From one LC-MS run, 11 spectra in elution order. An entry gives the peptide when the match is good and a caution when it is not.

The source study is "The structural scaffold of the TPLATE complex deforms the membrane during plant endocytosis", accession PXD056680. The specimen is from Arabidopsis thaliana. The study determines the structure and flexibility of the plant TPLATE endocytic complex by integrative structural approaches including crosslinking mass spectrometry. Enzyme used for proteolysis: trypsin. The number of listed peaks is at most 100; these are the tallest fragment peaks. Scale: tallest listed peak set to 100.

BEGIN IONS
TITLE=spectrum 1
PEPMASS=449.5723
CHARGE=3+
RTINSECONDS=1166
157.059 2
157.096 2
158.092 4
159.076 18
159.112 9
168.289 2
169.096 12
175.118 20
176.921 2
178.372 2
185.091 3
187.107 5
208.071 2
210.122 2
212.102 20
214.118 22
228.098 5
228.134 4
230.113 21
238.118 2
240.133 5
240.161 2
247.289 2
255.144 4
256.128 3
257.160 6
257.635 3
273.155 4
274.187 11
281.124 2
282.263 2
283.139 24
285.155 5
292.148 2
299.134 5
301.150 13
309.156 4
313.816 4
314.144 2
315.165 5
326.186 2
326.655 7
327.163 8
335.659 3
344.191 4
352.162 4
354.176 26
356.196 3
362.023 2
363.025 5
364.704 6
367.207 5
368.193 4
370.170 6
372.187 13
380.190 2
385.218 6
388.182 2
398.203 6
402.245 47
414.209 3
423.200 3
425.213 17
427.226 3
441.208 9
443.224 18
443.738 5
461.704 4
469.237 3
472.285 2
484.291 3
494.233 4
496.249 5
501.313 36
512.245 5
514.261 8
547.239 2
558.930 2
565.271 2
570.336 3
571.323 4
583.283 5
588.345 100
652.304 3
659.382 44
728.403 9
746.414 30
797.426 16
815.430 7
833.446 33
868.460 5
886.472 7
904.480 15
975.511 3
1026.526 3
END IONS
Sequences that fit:
#1 AAAASAASSASVQVR: very high, 99%
Monoisotopic mass: 1345.6950 Da; Error: +0.1 ppm
Labelled peaks: 588.345 is y5; 402.245 is y3; 659.382 is y6; 501.313 is y4; 833.446 is y8; 746.414 is y7; 354.176 is b5-H2O; 214.118 is b3; 230.113 is int(AAS); 212.102 is int(AAS-H2O); 175.118 is y1; 443.224 is b6; 159.076 is int(AS); 425.213 is b6-H2O; 904.480 is y9; 301.150 is int(AAAS); 372.187 is b5; 169.096 is int(SV-H2O); 274.187 is y2; 159.112 is int(SV-CO); 728.403 is y7-H2O; 514.261 is b7; 886.472 is y9-H2O; 815.430 is y8-H2O; 364.704 is y7-H2O^2; 385.218 is y3-NH3; 257.160 is y2-NH3; 285.155 is b4; 583.283 is b8-H2O; 187.107 is int(SV); 443.738 is y9-H2O^2; 315.165 is int(SVQ); 496.249 is b7-H2O; 571.323 is y5-NH3; 344.191 is a5; 228.134 is int(VQ); 158.092 is y1-NH3; 570.336 is y5-H2O; 975.511 is y10; 484.291 is y4-NH3

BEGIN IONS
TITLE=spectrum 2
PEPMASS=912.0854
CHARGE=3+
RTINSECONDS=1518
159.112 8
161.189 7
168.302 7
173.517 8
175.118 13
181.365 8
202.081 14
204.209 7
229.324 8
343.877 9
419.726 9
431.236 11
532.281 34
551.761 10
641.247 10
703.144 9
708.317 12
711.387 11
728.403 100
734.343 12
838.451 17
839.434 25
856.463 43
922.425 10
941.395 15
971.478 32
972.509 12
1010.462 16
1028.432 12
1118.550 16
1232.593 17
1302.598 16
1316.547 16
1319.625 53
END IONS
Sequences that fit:
#1 SVSGHGTSNNSSSNVSNFDQPVTQQR: high, 90%
Monoisotopic mass: 2733.2339 Da; Error: +0.2 ppm
Labelled peaks: 728.403 is y6; 1319.625 is y11; 856.463 is y7; 532.281 is y4; 971.478 is y8; 839.434 is y7-NH3; 1232.593 is y10; 838.451 is y7-H2O; 1118.550 is y9; 1302.598 is y11-NH3; 1316.547 is b14; 941.395 is b10; 202.081 is int(SN); 175.118 is y1; 1028.432 is b11; 708.317 is b15^2; 431.236 is y3; 711.387 is y6-NH3; 419.726 is y7-H2O^2; 159.112 is a2

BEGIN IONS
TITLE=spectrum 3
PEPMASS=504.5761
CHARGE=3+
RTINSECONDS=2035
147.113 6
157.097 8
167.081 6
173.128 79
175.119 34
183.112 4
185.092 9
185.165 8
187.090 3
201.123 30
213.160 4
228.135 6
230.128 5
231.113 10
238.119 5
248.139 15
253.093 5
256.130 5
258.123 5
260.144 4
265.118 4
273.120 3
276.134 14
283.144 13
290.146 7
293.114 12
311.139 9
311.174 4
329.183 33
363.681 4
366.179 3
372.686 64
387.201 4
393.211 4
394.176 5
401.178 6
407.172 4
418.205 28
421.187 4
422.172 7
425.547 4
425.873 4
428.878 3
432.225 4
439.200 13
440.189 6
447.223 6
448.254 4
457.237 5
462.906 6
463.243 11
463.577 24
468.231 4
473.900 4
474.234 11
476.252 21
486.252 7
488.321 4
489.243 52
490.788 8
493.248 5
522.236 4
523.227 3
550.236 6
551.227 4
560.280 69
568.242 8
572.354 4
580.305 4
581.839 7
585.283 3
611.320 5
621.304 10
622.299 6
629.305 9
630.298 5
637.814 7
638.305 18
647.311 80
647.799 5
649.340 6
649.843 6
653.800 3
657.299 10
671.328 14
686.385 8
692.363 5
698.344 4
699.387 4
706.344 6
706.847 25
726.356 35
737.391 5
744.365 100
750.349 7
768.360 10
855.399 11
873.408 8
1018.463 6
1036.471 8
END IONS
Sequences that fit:
#1 TVQFYEPSAAQDR: very high, 99%
Monoisotopic mass: 1510.7052 Da; Error: +0.8 ppm
Labelled peaks: 744.365 is y7; 647.311 is y6; 173.128 is a2; 560.280 is y5; 372.686 is y7^2; 489.243 is y4; 726.356 is y7-H2O; 175.119 is y1; 329.183 is b3; 201.123 is b2; 418.205 is y3; 476.252 is b4; 248.139 is int(QF-CO); 276.134 is int(QF); 283.144 is int(FY-CO); 439.200 is int(QFY); 293.114 is int(YE); 855.399 is y8-H2O; 768.360 is b6; 621.304 is b5-H2O; 311.139 is int(FY); 185.092 is int(PS); 629.305 is y6-H2O; 157.097 is int(PS-CO); 873.408 is y8; 1036.471 is y9; 568.242 is int(QFYE); 290.146 is y2; 750.349 is b6-H2O; 228.135 is int(VQ); 401.178 is y3-NH3; 1018.463 is y9-H2O; 167.081 is int(PS-H2O); 238.119 is int(PSA-H2O); 256.130 is int(PSA); 448.254 is a4; 183.112 is b2-H2O; 311.174 is b3-H2O; 363.681 is y7-H2O^2; 265.118 is int(YE-CO); 273.120 is y2-NH3

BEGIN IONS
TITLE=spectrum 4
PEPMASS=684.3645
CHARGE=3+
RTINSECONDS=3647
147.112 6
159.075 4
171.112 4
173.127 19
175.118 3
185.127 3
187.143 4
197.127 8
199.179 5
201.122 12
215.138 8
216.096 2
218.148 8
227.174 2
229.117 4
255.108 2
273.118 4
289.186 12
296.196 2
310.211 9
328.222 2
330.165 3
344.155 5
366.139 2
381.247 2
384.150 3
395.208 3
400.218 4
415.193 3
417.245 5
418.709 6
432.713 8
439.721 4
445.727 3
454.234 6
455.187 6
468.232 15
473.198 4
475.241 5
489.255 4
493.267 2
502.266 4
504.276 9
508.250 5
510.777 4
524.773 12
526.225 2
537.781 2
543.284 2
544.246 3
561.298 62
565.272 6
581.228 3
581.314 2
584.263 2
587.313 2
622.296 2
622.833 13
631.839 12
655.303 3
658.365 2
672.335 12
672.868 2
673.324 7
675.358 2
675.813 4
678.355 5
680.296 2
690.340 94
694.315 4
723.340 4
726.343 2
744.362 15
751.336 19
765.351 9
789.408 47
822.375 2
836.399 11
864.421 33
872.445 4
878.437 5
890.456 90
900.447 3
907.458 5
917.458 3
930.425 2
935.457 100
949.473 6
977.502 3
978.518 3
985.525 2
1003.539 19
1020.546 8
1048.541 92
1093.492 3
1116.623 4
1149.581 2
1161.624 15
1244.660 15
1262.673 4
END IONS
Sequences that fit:
#1 AVAEH[Carbamidomethyl]GELALITVEGSQAAK: low, 40%
#2 AVAEHGE[Carbamidomethyl]LALITVEGSQAAK: very low, 25%
#3 AVAE[Carbamidomethyl]HGELALITVEGSQAAK: very low, 10%
Labelled peaks, taking the likeliest candidate: 935.457 is b9; 690.340 is y7; 1048.541 is b10; 890.456 is y9; 561.298 is y6; 789.408 is y8; 864.421 is b8; 1003.539 is y10; 751.336 is b7; 468.232 is b9^2; 1161.624 is b11; 1244.660 is b12-H2O; 622.833 is b12-H2O^2; 524.773 is b10^2; 672.335 is y7-H2O; 201.122 is y2-NH3; 289.186 is y3; 631.839 is b12^2; 504.276 is y5; 310.211 is int(LIT-H2O); 197.127 is int(IT-H2O); 218.148 is y2; 432.713 is b8^2; 1020.546 is a10; 215.138 is int(IT); 565.272 is b5; 147.112 is y1; 344.155 is int(GSQA); 417.245 is y4; 678.355 is prec-H2O^3; 907.458 is a9; 199.179 is int(LI-CO); 1262.673 is b12; 229.117 is int(VE); 872.445 is y9-H2O; 171.112 is b2; 723.340 is a7; 1116.623 is y11; 273.118 is int(GSQ); 400.218 is y4-NH3; 187.143 is int(IT-CO); 330.165 is int(TVE); 395.208 is y8^2; 445.727 is y9^2; 185.127 is int(LA); 328.222 is int(LIT); 622.296 is b6; 216.096 is int(SQ); 543.284 is y6-H2O; 227.174 is int(LI); 581.314 is b11^2; 985.525 is y10-H2O; 493.267 is y10-H2O^2; 255.108 is int(GSQ-H2O)

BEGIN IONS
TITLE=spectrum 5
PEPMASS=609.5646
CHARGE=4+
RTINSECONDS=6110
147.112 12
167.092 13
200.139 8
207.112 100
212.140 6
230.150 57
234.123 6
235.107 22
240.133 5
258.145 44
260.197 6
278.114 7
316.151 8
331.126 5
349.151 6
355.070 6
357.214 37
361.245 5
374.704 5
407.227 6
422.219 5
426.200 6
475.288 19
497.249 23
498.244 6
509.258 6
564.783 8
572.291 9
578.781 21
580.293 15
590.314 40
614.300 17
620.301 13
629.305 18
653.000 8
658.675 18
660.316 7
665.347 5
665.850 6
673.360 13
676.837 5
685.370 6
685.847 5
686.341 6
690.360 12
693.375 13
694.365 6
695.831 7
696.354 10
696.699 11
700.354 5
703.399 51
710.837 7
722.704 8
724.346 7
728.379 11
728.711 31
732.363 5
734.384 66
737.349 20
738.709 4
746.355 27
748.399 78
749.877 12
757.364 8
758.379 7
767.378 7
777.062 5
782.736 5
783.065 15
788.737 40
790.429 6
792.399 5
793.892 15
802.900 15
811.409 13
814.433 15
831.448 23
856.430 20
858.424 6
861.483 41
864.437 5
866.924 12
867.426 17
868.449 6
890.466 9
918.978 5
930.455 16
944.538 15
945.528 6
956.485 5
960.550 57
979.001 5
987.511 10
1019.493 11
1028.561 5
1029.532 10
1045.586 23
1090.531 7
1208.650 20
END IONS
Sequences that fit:
#1 AYNIH[Carbamidomethyl]TYAVHYTLQLDNTIK: moderate, 70%
Labelled peaks: 207.112 is a2; 734.384 is y18^3; 703.399 is y6; 590.314 is y5; 788.737 is y19^3; 746.355 is b12^2; 1045.586 is y9; 235.107 is b2; 1208.650 is y10; 737.349 is b12-H2O^2; 475.288 is y4; 658.675 is y16^3; 614.300 is b10^2; 867.426 is b14^2+i; 793.892 is b13-H2O^2; 802.900 is b13^2; 944.538 is y8; 814.433 is y7-NH3; 673.360 is y11^2; 147.112 is y1; 866.924 is b14^2; 987.511 is y16^2; 890.466 is y15^2; 757.364 is b6; 695.831 is b11^2; 1090.531 is b9; 278.114 is int(YN); 349.151 is b3; 260.197 is y2; 407.227 is y7-H2O^2; 331.126 is int(DNT); 1028.561 is y9-NH3; 361.245 is y3; 979.001 is y16-NH3^2

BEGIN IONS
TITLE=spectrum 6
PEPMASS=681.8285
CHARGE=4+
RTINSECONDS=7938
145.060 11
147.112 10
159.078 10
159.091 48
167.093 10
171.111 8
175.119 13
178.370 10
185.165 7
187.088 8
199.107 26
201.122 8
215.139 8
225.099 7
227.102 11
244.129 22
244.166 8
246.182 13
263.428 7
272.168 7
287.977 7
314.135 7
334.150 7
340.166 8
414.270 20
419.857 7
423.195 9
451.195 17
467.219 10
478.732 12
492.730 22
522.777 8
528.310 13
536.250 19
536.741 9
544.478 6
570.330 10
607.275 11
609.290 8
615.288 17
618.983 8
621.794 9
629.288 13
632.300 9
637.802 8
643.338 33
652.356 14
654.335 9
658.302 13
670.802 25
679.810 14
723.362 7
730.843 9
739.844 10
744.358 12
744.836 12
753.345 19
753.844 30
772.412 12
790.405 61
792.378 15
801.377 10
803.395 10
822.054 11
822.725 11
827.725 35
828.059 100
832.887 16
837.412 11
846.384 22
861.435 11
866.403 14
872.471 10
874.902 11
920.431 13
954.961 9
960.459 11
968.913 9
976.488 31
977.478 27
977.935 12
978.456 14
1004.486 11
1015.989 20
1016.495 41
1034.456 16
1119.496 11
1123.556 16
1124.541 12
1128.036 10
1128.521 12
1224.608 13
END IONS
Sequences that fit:
#1 SGVPESHPLEH[Carbamidomethyl]SWTFWFDNPAVK: low, 55%
#2 SGVPESHPLE[Carbamidomethyl]HSWTFWFDNPAVK: very low, 10%
#3 SGVPESH[Carbamidomethyl]PLEHSWTFWFDNPAVK: very low, 5%
Labelled peaks, taking the likeliest candidate: 828.059 is y20^3+i; 790.405 is y7; 159.091 is immonium W; 1016.495 is y16^2+i; 827.725 is y20^3; 643.338 is y6; 976.488 is y8; 244.129 is b3; 1015.989 is y16^2; 414.270 is y4; 451.195 is int(PESH); 1123.556 is y9; 246.182 is y2; 528.310 is y5; 1224.608 is y10; 145.060 is b2; 874.902 is b15^2; 801.377 is b14^2; 147.112 is y1; 1128.036 is y18^2; 314.135 is int(PES)

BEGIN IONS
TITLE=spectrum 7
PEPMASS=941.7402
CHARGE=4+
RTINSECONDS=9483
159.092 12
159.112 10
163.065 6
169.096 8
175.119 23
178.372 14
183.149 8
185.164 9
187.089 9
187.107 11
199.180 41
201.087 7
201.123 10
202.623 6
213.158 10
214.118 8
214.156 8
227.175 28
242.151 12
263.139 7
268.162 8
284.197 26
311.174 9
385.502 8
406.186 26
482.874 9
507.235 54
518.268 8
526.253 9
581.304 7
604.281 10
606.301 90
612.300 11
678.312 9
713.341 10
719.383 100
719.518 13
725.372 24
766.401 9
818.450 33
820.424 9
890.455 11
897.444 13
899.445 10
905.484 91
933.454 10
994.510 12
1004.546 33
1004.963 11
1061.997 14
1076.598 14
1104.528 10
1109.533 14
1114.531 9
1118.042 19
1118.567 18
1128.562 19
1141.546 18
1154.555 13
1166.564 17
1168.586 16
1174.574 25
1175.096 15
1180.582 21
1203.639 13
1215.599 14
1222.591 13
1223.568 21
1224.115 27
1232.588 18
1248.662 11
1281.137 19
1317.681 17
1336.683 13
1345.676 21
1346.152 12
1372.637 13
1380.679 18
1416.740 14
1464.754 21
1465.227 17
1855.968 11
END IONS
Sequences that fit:
#1 ILGVTVADHDNSINVFEC[Carbamidomethyl]IHIVNQAVSVIVTAC[Carbamidomethyl]R: high, 90%
Monoisotopic mass: 3762.9185 Da; Error: +3.5 ppm
Labelled peaks: 719.383 is y6; 905.484 is y8; 606.301 is y5; 507.235 is y4; 199.180 is a2; 1004.546 is y9; 818.450 is y7; 227.175 is b2; 1224.115 is b22^2; 284.197 is b3; 406.186 is y3; 1174.574 is b21^2; 725.372 is b14^2; 175.119 is y1; 1464.754 is b27-H2O^2; 1118.042 is b20^2; 1281.137 is b23^2; 1118.567 is b11-NH3; 1380.679 is b25^2; 1317.681 is y12; 1465.227 is b27-NH3^2; 1215.599 is b22-NH3^2; 1416.740 is y13; 1109.533 is b20-NH3^2; 1336.683 is b24-NH3^2; 1203.639 is y11; 1222.591 is b12; 187.107 is int(VS); 159.112 is int(VS-CO); 201.123 is int(VT); 213.158 is int(IV); 766.401 is b15-NH3^2; 185.164 is int(IV-CO); 169.096 is int(VS-H2O); 214.118 is int(NV)

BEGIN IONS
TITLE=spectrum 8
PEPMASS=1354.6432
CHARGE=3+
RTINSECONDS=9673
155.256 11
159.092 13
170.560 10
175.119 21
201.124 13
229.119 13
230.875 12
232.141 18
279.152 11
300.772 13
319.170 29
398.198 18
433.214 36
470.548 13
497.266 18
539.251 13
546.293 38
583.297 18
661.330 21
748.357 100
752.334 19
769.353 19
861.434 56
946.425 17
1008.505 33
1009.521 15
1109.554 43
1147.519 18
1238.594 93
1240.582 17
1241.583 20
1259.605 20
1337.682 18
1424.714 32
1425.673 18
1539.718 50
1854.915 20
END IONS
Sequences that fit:
#1 ENSLNQTFQTLQSEC[Carbamidomethyl]QVSLNTVDSVETFISDINSGR picked at isotope +1: high, 85%
Monoisotopic mass: 4059.8967 Da
Labelled peaks: 748.357 is y7; 1238.594 is y11; 861.434 is y8; 1539.718 is y14; 1109.554 is y10; 546.293 is y5; 433.214 is y4; 1008.505 is y9; 1424.714 is y13; 319.170 is y3; 661.330 is y6; 175.119 is y1; 1259.605 is b11-NH3; 769.353 is b7-H2O; 1337.682 is y12; 232.141 is y2; 229.119 is int(VE); 201.124 is int(SL)

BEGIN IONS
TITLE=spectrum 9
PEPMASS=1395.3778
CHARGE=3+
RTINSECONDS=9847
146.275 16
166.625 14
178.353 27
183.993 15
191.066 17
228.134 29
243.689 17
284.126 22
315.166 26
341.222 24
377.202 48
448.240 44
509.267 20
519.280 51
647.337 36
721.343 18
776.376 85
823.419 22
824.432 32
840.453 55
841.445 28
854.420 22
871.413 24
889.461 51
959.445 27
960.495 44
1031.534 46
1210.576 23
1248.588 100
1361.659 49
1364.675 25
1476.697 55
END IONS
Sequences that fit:
#1 NSLQGLNISNDALEQIVQLVTNDNLDLGC[Carbamidomethyl]AAIEQAATEK picked at isotope +1: moderate, 70%
#2 NSLQGLNISN[Deamidated]DALEQIVQLVTNDNLDLGC[Carbamidomethyl]AAIEQAATEK: very low, 5%
Labelled peaks, taking the likeliest candidate: 1248.588 is y12; 776.376 is y7; 1476.697 is y14; 840.453 is b8; 519.280 is y5; 889.461 is y8; 1361.659 is y13; 377.202 is y3; 1031.534 is y10; 448.240 is y4; 960.495 is y9; 647.337 is y6; 228.134 is int(LN); 315.166 is b3; 1210.576 is b12-NH3

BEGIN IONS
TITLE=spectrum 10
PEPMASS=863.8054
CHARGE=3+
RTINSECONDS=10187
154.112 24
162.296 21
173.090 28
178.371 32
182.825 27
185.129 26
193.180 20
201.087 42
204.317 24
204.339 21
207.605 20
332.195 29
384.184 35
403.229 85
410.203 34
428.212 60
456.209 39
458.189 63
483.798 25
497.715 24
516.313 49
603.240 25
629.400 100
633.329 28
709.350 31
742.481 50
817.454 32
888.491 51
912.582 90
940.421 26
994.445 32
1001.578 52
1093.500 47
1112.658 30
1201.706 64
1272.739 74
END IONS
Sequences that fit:
#1 AEE[Carbamidomethyl]AFFNQVIALSEAGLLLLANAK: very low, 35%
Labelled peaks: 629.400 is y6; 912.582 is y9; 403.229 is y4; 458.189 is b4; 742.481 is y7; 516.313 is y5; 1093.500 is b9; 201.087 is b2; 994.445 is b8; 1112.658 is y11; 332.195 is y3; 173.090 is a2; 185.129 is int(IA); 483.798 is y10-NH3^2

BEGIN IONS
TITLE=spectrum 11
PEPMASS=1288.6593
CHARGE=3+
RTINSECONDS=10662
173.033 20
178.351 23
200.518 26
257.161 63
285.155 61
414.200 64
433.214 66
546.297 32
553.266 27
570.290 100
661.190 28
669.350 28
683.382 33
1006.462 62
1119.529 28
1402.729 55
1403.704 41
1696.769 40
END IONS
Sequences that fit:
#1 [Carbamidomethyl]-NLEVGIPTLLEDGISLLVYAGEYDLIC[Carbamidomethyl]NWLGNSR: low, 40%
Labelled peaks: 570.290 is b5; 433.214 is y4; 414.200 is b3; 257.161 is a2; 1006.462 is y8; 285.155 is b2; 1696.769 is y14; 683.382 is b6; 546.297 is y5; 1119.529 is y9; 553.266 is b5-NH3